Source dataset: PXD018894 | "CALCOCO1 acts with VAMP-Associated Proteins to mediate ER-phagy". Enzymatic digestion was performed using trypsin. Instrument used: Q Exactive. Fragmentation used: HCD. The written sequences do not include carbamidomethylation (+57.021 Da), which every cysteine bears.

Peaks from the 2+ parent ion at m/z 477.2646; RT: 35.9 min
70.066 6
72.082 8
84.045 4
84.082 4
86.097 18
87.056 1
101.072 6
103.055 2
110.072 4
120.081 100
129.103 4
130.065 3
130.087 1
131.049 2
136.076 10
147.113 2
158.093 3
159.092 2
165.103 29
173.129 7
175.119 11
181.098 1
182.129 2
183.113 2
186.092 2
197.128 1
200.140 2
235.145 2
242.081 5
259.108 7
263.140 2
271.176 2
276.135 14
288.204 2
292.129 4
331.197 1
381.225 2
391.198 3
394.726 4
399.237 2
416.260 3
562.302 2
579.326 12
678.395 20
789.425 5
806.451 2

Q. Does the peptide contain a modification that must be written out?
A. Modifications to report: none.

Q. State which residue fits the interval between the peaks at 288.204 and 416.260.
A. The distance between the peaks is 128.056, which fits the residue mass of glutamine (Q), 128.059.

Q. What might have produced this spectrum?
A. FQVYQLR
Posterior probability: 99%

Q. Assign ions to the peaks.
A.
- 120.081: F immonium
- 678.395: y5
- 86.097: L/I immonium
- 276.135: b2
- 579.326: y4
- 175.119: y1
- 136.076: Y immonium
- 72.082: V immonium
- 259.108: b2-NH3
- 101.072: Q immonium
- 789.425: y6-NH3
- 292.129: int(YQ)
- 84.045: Q-NH3 immonium
- 158.093: y1-NH3
- 416.260: y3
- 391.198: int(QVY)
- 271.176: y2-NH3
- 288.204: y2
- 235.145: int(VY-CO)
- 806.451: y6
- 263.140: int(VY)
- 399.237: y3-NH3
- 562.302: y4-NH3

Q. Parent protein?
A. DNA-directed RNA polymerase I subunit RPA1 (POLR1A, O95602), residues 1312 to 1318.